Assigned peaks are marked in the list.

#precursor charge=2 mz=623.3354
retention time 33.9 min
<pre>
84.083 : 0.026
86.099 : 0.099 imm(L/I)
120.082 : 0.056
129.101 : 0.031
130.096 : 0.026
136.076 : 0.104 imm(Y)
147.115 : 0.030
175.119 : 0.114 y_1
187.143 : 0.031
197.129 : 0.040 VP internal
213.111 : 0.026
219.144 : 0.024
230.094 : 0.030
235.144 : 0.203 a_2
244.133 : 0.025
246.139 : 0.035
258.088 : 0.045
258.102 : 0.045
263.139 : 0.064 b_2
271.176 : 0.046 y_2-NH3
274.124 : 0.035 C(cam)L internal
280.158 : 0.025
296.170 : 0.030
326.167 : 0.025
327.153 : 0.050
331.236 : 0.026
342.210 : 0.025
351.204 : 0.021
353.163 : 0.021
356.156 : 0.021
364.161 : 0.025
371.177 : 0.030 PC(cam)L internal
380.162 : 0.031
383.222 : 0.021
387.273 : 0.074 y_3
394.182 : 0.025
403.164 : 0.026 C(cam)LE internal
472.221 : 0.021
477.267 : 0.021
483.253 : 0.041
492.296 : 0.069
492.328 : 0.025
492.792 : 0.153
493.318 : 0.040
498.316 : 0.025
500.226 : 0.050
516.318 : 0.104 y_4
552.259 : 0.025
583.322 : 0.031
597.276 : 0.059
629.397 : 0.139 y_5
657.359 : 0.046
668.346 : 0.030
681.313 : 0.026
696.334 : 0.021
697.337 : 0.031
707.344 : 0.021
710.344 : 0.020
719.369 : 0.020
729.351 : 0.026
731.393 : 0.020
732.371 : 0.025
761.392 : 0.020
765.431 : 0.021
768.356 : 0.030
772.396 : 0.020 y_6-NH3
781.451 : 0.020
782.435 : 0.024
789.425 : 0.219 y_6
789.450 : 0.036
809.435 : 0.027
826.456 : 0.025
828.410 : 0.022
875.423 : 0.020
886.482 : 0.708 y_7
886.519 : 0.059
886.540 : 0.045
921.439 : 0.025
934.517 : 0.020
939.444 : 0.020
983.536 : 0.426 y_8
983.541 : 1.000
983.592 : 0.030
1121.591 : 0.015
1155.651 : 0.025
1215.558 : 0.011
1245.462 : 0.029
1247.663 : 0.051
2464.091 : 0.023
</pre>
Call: YVPPC(cam)LEVLR
Posterior probability: 0.99
PTMs: carbamidomethylation on C5
Intensity explained: 43%
Backbone bonds with an ion: 7 of 9
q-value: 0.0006
Precursor neutral mass: 1244.656 Da

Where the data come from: The material is from Schistosoma haematobium. Experimental condition: run type: fraction series; strain: Egyptian strain; extract: OFFGEL fraction, trypsin digest; fraction: 10. The digestion used trypsin. Measured on TripleTOF 5600.